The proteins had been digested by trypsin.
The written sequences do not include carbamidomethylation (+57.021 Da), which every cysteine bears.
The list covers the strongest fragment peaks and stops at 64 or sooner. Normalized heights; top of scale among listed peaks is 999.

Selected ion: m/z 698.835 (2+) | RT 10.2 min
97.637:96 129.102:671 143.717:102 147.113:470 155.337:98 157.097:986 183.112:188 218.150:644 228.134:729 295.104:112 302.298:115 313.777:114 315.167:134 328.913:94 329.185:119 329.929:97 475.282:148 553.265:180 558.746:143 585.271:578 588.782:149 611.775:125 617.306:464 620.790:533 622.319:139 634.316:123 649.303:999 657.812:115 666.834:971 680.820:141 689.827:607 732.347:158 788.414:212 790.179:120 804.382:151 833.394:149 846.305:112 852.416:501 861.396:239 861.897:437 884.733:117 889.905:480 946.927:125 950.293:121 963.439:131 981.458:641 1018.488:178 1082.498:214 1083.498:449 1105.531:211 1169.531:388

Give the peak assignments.
147.11: y1 +K, 218.15: y2 +A, 475.28: y4 +KE, 622.32: y5 +M(ox), 852.42: y7 +TE, 981.46: y8 +E, 1082.50: y9 +T, 1169.53: y10 +S, 585.27: y10++, 620.79: y11++ +A, 649.30: y12++ +G, 157.10: b2 +VG, 228.13: b3 +A, 315.17: b4 +S, 329.19: y3-H2O, 788.41: y7-CH4SO, 963.44: y8-H2O, 1105.53: y10-CH4SO, 617.31: y12-CH4SO++, 129.10: a2, 666.83: precursor-CH4SO++, 689.83: precursor-H2O++

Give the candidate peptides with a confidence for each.
VGASTETEM(ox)KEAK
Confidence: 0.99

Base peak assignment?
Ion y12++ is the peak at m/z 649.303: the last 12 residues (GASTETEMKEAK), charge 2+.

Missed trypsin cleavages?
Count: 1. Location: after K10.